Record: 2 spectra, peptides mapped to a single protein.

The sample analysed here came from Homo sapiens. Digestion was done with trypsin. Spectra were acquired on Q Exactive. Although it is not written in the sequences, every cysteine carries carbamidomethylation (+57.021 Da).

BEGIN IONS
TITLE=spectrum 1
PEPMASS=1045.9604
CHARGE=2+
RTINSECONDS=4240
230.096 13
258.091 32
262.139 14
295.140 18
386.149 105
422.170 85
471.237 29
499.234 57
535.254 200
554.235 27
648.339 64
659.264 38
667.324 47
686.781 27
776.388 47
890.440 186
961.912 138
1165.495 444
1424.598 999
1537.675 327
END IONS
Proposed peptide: PAPCQICVCDNGAILCDK
Certainty: high
Peak annotations:
- 230.10: internal PC-28
- 258.09: internal PC
- 262.14: y2
- 386.15: internal PCQ
- 422.17: y3
- 499.23: internal PCQI
- 535.25: y4
- 554.24: b5
- 648.34: y5
- 659.26: internal PCQIC
- 667.32: b6
- 776.39: y7
- 890.44: y8
- 961.91: y16(2+)
- 1165.50: y10
- 1424.60: y12
- 1537.68: y13

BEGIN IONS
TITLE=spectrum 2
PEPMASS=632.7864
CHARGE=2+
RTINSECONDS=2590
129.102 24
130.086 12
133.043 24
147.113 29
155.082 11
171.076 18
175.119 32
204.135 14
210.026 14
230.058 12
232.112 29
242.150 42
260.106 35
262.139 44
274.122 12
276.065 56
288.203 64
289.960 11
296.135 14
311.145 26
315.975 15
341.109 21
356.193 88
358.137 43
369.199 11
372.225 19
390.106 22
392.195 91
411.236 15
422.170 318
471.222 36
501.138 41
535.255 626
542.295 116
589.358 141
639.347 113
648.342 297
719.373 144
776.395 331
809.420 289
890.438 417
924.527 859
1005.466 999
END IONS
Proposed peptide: VCDNGAILCDK
Certainty: high
Peak annotations:
- 129.10: y1-18
- 130.09: y1-17
- 133.04: immonium C(cam)
- 147.11: y1
- 232.11: a2
- 242.15: internal GAI
- 260.11: b2
- 262.14: y2
- 274.12: internal LC
- 276.07: internal CD
- 356.19: internal NGAI
- 358.14: internal DNGA
- 390.11: internal CDN
- 422.17: y3
- 535.26: y4
- 648.34: y5
- 719.37: y6
- 776.40: y7
- 890.44: y8
- 1005.47: y9

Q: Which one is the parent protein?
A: Collagen alpha-2(V) chain (COL5A2, P05997).

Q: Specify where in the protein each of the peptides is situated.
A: PAPCQICVCDNGAILCDK (56-73), VCDNGAILCDK (63-73).

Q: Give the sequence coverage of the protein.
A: 18 out of 1499 residues (1%).